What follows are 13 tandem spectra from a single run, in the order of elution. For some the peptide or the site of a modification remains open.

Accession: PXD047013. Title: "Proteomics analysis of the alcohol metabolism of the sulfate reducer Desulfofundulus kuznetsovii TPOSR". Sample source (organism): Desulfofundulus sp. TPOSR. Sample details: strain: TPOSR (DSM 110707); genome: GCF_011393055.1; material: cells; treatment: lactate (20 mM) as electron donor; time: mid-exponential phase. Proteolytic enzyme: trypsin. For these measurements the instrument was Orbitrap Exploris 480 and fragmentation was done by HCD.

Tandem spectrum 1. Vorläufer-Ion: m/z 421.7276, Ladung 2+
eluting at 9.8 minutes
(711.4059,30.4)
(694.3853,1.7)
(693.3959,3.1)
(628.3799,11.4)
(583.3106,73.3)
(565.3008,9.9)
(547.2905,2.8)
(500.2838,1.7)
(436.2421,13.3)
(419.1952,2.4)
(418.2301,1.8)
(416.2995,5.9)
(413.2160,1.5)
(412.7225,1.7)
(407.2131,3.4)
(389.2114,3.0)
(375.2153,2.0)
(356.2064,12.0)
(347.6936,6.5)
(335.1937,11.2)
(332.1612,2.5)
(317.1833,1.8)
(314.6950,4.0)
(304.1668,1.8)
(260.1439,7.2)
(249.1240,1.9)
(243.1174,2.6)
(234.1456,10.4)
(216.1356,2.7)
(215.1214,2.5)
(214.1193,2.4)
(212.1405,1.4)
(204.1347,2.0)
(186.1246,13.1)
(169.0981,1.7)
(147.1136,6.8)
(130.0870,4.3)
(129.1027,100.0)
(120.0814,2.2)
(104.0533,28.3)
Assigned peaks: 147.1136 y1 +K; 234.1456 y2 +S; 335.1937 y3 +T; 436.2421 y4 +T; 583.3106 y5 +F; 711.4059 y6 +K; 356.2064 y6 2+; 260.1439 b2 +MK; 407.2131 b3 +F; 129.1027 y1-H2O; 130.0870 y1-NH3; 216.1356 y2-H2O; 317.1833 y3-H2O; 418.2301 y4-H2O; 565.3008 y5-H2O; 693.3959 y6-H2O; 694.3853 y6-NH3; 347.6936 y6-NH3 2+; 243.1174 b2-NH3; 412.7225 parent-H2O 2+; 413.2160 parent-NH3 2+; 249.1240 int(FT); 104.0533 immonium M; 120.0814 immonium F
Top candidate: MKFTTSK 99%
Elemental formula: C37H63N9O11S
Precursor mass error: +4.6 ppm
Bonds covered: 6 of 6
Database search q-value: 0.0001
Precursor neutral mass: 841.441 Da
Stretches of unproven order: none

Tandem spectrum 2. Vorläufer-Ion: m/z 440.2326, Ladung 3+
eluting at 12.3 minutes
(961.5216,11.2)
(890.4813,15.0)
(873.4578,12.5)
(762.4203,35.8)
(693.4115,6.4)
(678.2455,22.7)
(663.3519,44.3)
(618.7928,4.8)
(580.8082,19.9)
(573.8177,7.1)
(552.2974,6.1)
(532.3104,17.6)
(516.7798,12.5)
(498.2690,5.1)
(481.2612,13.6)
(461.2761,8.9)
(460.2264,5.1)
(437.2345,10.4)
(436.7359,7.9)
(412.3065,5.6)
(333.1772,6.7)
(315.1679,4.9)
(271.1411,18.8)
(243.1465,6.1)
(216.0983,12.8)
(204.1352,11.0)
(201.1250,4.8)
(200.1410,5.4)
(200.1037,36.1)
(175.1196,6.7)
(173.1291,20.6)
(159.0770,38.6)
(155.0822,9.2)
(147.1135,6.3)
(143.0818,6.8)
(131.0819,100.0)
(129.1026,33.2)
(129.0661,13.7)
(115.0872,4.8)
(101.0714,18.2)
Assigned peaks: 147.1135 y1 +K; 204.1352 y2 +G; 333.1772 y3 +E; 461.2761 y4 +K; 532.3104 y5 +A; 663.3519 y6 +M; 762.4203 y7 +V; 890.4813 y8 +Q; 961.5216 y9 +A; 481.2612 y9 2+; 516.7798 y10 2+ +A; 552.2974 y11 2+ +A; 580.8082 y12 2+ +G; 159.0770 b2 +SA; 216.0983 b3 +G; 129.1026 y1-H2O; 315.1679 y3-H2O; 873.4578 y8-NH3; 436.7359 y8-H2O 2+; 437.2345 y8-NH3 2+; 131.0819 a2; 115.0872 int(AA-CO); 129.0661 int(AG); 143.0818 int(AA); 200.1037 int(AQ); 200.1410 int(AK); 271.1411 int(AAQ); 460.2264 int(MAKE); 101.0714 immonium Q
Top candidate: SAGAAAQVMAKEGK 99%
Elemental formula: C54H95N17O19S
Precursor mass error: +3.7 ppm
Bonds covered: 12 of 13
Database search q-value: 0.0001
Precursor neutral mass: 1317.676 Da
Stretches of unproven order: S1-A2

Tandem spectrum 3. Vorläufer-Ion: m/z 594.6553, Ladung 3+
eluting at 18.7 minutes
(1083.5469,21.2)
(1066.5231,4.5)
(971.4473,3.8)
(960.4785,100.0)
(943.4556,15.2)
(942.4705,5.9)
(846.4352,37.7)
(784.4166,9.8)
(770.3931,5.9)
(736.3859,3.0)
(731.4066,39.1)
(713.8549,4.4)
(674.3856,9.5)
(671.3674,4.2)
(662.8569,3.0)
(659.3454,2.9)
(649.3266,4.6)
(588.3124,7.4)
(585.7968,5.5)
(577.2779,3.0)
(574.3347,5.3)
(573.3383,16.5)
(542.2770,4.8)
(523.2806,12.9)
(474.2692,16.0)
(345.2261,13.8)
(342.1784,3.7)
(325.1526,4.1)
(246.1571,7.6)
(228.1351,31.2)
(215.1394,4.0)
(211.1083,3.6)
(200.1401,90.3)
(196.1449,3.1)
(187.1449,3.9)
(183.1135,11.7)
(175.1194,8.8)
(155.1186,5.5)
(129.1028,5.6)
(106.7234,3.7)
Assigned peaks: 175.1194 y1 +R; 246.1571 y2 +A; 474.2692 y4 +LD; 588.3124 y5 +N; 659.3454 y6 +A; 671.3674 y12 2+; 784.4166 y14 2+ +PE; 523.2806 y14 3+; 215.1394 b2 +LT; 662.8569 y12-NH3 2+; 187.1449 a2
Top candidate: LTPEQGQQIKANLDAR 90%
Elemental formula: C75H128N24O26
Precursor mass error: +0.5 ppm
Bonds covered: 7 of 15
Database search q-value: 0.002
Precursor neutral mass: 1780.944 Da
Stretches of unproven order: L1-T2, P3-E4, Q5-K10, L13-D14

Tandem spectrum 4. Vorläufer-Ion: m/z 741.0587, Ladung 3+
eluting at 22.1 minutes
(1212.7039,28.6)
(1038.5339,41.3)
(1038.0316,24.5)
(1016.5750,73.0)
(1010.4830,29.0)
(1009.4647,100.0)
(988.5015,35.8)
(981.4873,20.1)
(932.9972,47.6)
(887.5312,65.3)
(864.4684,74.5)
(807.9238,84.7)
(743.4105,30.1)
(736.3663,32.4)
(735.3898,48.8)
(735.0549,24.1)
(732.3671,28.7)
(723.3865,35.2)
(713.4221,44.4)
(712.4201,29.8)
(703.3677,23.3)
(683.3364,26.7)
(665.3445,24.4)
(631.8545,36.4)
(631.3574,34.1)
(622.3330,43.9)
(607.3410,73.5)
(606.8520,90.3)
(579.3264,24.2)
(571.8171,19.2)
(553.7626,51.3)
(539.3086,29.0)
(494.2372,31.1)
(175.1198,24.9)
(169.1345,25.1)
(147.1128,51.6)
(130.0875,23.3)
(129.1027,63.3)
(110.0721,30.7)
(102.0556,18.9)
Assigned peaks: 147.1128 y1 +K; 887.5312 y8; 1016.5750 y9 +E; 1212.7039 y11 +PV; 606.8520 y11 2+; 743.4105 y14 2+ +SGE; 807.9238 y15 2+ +E; 864.4684 y16 2+ +L; 932.9972 y17 2+ +H; 622.3330 y17 3+; 665.3445 y18 3+ +E; 703.3677 y19 3+ +N; 494.2372 b4; 736.3663 b6 +LE; 1009.4647 b9 +SGE; 553.7626 b10 2+ +P; 988.5015 b18 2+; 1038.0316 b19 2+ +V; 129.1027 y1-H2O; 130.0875 y1-NH3; 735.0549 parent-H2O 3+; 735.3898 parent-NH3 3+; 102.0556 immonium E; 110.0721 immonium H; 1038.5339 b19 2+ isotope
Top candidate: LNEHLESGEPVEGTVREVVK 99%
Elemental formula: C95H157N27O34
Precursor mass error: +7.0 ppm
Bonds covered: 12 of 19
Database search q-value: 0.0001
Precursor neutral mass: 2220.154 Da
Stretches of unproven order: S7-E9, G13-V18

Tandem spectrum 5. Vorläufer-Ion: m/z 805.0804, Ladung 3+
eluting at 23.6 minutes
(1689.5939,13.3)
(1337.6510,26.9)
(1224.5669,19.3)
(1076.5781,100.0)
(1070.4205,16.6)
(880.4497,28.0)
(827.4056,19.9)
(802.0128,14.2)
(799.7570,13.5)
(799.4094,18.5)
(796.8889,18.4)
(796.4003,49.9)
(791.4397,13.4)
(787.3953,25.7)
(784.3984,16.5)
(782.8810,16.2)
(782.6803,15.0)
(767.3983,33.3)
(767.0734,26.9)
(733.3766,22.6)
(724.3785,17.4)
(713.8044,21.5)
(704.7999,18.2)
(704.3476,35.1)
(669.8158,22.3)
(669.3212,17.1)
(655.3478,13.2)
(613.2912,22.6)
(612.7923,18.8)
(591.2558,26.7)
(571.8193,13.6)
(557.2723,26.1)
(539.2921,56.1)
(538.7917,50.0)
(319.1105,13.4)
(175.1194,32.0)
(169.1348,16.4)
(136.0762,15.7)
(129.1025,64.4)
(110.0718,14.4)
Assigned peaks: 175.1194 y1 +R; 733.3766 y6; 880.4497 y7 +F; 1076.5781 y9 +PV; 538.7917 y9 2+; 827.4056 b7; 1224.5669 b11; 612.7923 b11 2+; 1337.6510 b12 +L; 669.3212 b12 2+; 767.3983 b14 2+ +PV; 799.4094 parent-NH3 3+; 110.0718 immonium H; 539.2921 y9 2+ isotope; 613.2912 b11 2+ isotope
Top candidate: SEKPHFTPGDQLPVFETEKAR 90%
Elemental formula: C108H165N29O34
Precursor mass error: +5.0 ppm
Bonds covered: 6 of 20
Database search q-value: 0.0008
Precursor neutral mass: 2412.219 Da
Stretches of unproven order: S1-T7, P8-Q11, P13-V14, E16-A20

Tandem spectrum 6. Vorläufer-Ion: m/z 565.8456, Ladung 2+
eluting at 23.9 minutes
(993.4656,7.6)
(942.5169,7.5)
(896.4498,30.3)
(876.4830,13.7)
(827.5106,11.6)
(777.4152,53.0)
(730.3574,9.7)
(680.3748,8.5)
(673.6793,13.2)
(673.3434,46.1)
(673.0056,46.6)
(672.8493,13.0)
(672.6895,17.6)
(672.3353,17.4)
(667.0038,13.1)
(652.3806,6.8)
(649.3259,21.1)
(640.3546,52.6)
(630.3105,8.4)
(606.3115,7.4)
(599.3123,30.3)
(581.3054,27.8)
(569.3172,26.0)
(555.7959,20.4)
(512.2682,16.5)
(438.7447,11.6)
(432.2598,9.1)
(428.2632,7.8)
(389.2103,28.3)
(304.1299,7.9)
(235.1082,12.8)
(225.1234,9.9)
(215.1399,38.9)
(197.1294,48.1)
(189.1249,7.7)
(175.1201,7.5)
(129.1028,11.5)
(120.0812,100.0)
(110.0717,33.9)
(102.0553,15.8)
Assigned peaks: 175.1201 y1 +R; 827.5106 y7; 120.0812 immonium F
Top candidate: FRALLQNLR 90%
Elemental formula: C51H87N17O12
Precursor mass error: +4.1 ppm
Bonds covered: 2 of 8
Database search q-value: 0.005
Precursor neutral mass: 1129.677 Da
Stretches of unproven order: F1-R2, A3-L8
Apparently also in the isolation window: ELAERVTDFSSFVHAHREK (4+), giving 432.2598 y3; 569.3172 y4; 599.3123 b5; 640.3546 y5; 777.4152 y6; 876.4830 y7

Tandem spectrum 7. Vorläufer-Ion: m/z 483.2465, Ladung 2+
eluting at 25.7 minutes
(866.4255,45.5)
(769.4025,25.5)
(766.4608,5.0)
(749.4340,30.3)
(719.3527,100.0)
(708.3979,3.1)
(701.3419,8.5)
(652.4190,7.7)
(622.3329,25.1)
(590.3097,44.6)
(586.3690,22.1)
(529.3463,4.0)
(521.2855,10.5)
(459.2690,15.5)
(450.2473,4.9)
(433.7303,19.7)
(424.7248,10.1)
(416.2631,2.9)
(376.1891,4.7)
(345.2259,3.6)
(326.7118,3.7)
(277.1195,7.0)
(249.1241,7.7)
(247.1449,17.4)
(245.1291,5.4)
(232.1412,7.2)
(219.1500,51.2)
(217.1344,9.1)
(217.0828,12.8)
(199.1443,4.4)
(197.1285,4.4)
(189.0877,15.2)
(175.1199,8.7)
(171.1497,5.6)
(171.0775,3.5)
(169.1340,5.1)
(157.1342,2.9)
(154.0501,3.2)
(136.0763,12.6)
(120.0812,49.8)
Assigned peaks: 175.1199 y1 +R; 232.1412 y2 +G; 345.2259 y3 +I; 459.2690 y4 +N; 590.3097 y5 +M; 719.3527 y6 +E; 866.4255 y7 +F; 247.1449 b2 +VF; 376.1891 b3 +E; 701.3419 y6-H2O; 219.1500 a2; 249.1241 int(FE-CO); 277.1195 int(FE); 120.0812 immonium F
Top candidate: VFEMNIGR 90%
Elemental formula: C42H68N12O12S
Precursor mass error: -1.6 ppm
Bonds covered: 7 of 7
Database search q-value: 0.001
Precursor neutral mass: 964.478 Da
Stretches of unproven order: none

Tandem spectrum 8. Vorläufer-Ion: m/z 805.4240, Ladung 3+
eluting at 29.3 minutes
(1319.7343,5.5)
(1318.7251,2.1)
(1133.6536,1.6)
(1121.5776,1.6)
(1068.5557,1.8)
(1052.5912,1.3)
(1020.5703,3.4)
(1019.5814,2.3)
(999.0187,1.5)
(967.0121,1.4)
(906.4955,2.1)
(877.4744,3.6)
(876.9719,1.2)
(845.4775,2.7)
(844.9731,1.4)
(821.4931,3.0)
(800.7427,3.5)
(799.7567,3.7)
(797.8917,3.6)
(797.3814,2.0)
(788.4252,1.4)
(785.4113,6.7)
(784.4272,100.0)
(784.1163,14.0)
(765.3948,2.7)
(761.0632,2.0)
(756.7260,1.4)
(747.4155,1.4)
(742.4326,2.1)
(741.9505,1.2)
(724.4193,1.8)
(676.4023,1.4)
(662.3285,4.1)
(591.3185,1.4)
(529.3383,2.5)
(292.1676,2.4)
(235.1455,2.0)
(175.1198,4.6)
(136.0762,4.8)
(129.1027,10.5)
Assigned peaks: 175.1198 y1 +R; 821.4931 y7; 876.9719 y15 2+; 662.3285 b5; 844.9731 y15-CH4SO 2+; 235.1455 a2; 799.7567 parent-NH3 3+; 136.0762 immonium Y; 845.4775 y15-CH4SO 2+ isotope
Top candidate: YVRQDLM[+15.9949]GITREDLVYSIAR 60%
Precursor neutral mass: 2413.250 Da
Apparently also in the isolation window: YKGEILTEFPATLK (2+), giving 292.1676 b2; 529.3383 y5; 591.3185 b5; 676.4023 y6; 906.4955 y8; 1019.5814 y9; 1318.7251 y12

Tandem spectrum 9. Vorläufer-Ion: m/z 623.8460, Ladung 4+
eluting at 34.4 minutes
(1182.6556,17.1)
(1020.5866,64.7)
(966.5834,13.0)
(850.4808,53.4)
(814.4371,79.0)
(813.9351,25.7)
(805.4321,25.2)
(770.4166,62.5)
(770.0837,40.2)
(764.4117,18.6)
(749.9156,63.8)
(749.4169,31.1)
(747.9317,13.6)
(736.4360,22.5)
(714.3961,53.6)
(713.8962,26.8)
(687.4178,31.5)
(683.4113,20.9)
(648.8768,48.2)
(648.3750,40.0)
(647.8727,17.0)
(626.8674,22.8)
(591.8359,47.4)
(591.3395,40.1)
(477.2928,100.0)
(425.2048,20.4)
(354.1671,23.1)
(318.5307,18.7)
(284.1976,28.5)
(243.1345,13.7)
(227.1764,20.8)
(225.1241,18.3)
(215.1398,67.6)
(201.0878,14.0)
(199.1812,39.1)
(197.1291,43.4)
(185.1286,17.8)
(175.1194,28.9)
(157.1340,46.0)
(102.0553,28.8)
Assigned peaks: 175.1194 y1 +R; 215.1398 y6 3+; 477.2928 y9 2+ +PGR; 318.5307 y9 3+; 626.8674 y12 2+ +ALD; 683.4113 y13 2+ +L; 747.9317 y14 2+ +E; 770.0837 y20 3+; 185.1286 b2 +AL; 157.1340 a2; 102.0553 immonium E; 770.4166 y20 3+ isotope
Top candidate: ALDWDRQIELALDPGRAGALRR 90%
Elemental formula: C108H178N36O32
Precursor mass error: +5.7 ppm
Bonds covered: 7 of 21
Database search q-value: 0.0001
Precursor neutral mass: 2491.355 Da
Stretches of unproven order: A1-L2, D3-I8, A11-D13, P14-R16, A17-R21
Apparently also in the isolation window: LLGLYTIQVAR (2+), giving 227.1764 b2; 284.1976 b3; 687.4178 y6; 850.4808 y7; 1020.5866 y9

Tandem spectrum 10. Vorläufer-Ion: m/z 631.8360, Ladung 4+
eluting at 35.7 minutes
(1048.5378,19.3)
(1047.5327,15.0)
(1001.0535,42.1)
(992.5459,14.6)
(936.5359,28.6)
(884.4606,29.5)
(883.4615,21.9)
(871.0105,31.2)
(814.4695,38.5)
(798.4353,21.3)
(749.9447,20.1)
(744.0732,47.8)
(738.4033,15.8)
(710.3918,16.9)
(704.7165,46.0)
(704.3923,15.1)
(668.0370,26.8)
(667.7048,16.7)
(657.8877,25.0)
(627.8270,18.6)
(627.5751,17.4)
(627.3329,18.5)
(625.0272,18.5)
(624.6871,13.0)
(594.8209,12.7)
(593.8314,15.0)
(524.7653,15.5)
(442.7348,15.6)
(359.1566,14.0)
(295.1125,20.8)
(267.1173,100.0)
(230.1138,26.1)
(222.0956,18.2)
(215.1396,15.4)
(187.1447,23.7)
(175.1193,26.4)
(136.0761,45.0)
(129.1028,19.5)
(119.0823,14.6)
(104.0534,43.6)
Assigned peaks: 175.1193 y1 +R; 657.8877 y10 2+; 749.9447 y12 2+ +AI; 814.4695 y13 2+ +E; 871.0105 y14 2+ +L; 936.5359 y15 2+ +M; 624.6871 y15 3+; 1001.0535 y16 2+ +E; 667.7048 y16 3+; 710.3918 y17 3+ +Q; 744.0732 y18 3+ +T; 798.4353 y19 3+ +Y; 295.1125 b2 +MY; 992.5459 y16-NH3 2+; 267.1173 a2; 627.3329 parent-H2O 4+; 627.5751 parent-NH3 4+; 230.1138 int(TQ); 359.1566 int(TQE); 104.0534 immonium M; 136.0761 immonium Y; 625.0272 y15 3+ isotope; 627.8270 parent-NH3 4+ isotope; 668.0370 y16 3+ isotope
Top candidate: MYTQEMLEAIKLVEQTRERR 99%
Elemental formula: C107H182N32O34S2
Precursor mass error: +8.4 ppm
Bonds covered: 10 of 19
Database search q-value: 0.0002
Precursor neutral mass: 2523.315 Da
Stretches of unproven order: A9-I10, K11-R19

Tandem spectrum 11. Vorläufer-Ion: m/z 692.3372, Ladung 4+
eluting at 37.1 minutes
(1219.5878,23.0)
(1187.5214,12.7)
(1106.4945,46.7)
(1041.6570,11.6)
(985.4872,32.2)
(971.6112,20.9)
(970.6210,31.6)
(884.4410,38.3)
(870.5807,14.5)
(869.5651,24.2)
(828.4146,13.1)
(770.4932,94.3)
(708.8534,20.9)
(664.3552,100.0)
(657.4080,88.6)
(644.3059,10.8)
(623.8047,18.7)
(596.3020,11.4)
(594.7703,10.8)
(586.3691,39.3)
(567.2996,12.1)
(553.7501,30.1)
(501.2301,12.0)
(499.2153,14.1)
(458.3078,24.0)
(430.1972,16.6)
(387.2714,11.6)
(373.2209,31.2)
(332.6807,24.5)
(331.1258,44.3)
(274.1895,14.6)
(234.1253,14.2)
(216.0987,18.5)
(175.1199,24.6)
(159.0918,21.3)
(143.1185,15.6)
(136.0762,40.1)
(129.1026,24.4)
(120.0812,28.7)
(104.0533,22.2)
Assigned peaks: 175.1199 y1 +R; 373.2209 y3 +PT; 567.2996 y5 +GH; 664.3552 y6 +P; 332.6807 y6 2+; 884.4410 y8 +GY; 985.4872 y9 +T; 623.8047 y11 2+ +NF; 708.8534 y13 2+ +GI; 1106.4945 b8; 553.7501 b8 2+; 1219.5878 b9 +L; 104.0533 immonium M; 120.0812 immonium F; 136.0762 immonium Y; 159.0918 immonium W
Top candidate: WQEREVYDLMGINFTGYPGHPTR 99%
Elemental formula: C125H180N34O36S
Precursor mass error: +6.4 ppm
Bonds covered: 10 of 22
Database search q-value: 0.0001
Precursor neutral mass: 2765.320 Da
Stretches of unproven order: W1-D8, G11-I12, N13-F14, G16-Y17, G19-H20, P21-T22
Apparently also in the isolation window: TNDVAGDGTTTATVLAQAIVR (3+), giving 216.0987 b2; 274.1895 y2; 331.1258 b3; 387.2714 y3; 430.1972 b4; 458.3078 y4; 501.2301 b5; 586.3691 y5; 657.4080 y6; 770.4932 y7; 869.5651 y8

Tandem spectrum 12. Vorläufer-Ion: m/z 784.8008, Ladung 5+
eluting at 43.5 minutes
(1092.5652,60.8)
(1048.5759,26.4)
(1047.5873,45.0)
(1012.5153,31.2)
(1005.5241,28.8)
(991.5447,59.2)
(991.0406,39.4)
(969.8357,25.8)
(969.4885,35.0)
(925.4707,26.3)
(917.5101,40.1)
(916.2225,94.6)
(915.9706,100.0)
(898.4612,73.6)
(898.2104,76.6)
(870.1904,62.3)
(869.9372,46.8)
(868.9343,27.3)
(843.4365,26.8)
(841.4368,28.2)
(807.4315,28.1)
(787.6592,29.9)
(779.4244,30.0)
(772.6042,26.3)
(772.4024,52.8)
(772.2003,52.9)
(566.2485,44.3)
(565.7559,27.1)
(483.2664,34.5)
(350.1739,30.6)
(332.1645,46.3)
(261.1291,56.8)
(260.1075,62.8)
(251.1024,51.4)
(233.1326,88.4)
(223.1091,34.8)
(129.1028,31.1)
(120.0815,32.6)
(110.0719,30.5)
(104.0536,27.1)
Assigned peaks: 483.2664 y4; 1005.5241 y9; 843.4365 y15 2+; 261.1291 b2 +M[+15.9949]L; 332.1645 b3 +A; 233.1326 a2; 104.0536 immonium M; 110.0719 immonium H; 120.0815 immonium F
Top candidate: M[+15.9949]LALDDVIQTTVKDEFVYHEMIAHVGLNTHPNPR 60%
Precursor neutral mass: 3918.968 Da

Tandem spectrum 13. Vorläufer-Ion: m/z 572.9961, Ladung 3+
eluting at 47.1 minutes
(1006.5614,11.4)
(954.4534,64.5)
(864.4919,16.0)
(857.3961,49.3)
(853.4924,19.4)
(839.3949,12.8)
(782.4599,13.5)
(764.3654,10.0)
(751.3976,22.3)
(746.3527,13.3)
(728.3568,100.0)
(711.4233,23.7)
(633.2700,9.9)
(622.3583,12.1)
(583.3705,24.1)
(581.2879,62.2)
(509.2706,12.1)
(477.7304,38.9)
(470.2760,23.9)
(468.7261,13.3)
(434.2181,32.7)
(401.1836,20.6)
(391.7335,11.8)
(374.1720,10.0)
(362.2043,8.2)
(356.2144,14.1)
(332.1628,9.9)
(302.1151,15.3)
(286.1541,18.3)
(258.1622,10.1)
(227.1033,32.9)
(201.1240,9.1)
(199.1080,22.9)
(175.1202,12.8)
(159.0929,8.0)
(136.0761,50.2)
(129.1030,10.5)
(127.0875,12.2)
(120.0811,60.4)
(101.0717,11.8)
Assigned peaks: 362.2043 y3 +SQK; 509.2706 y4 +F; 622.3583 y5 +L; 751.3976 y6 +E; 864.4919 y7 +L; 1006.5614 y9 +AA; 470.2760 b4; 583.3705 b5 +L; 711.4233 b6 +Q; 356.2144 b6 2+; 782.4599 b7 +A; 391.7335 b7 2+; 853.4924 b8 +A; 129.1030 y1-H2O; 101.0717 immonium Q; 120.0811 immonium F
Top candidate: RAEILQAALELFSQK 99%
Elemental formula: C77H129N21O23
Precursor mass error: +5.5 ppm
Bonds covered: 9 of 14
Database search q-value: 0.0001
Precursor neutral mass: 1715.966 Da
Stretches of unproven order: R1-I4, S13-K15
Apparently also in the isolation window: VWDLSYPEFFMQR (3+), giving 175.1202 y1; 286.1541 b2; 401.1836 b3; 434.2181 y3; 581.2879 y4; 728.3568 y5; 764.3654 b6; 954.4534 y7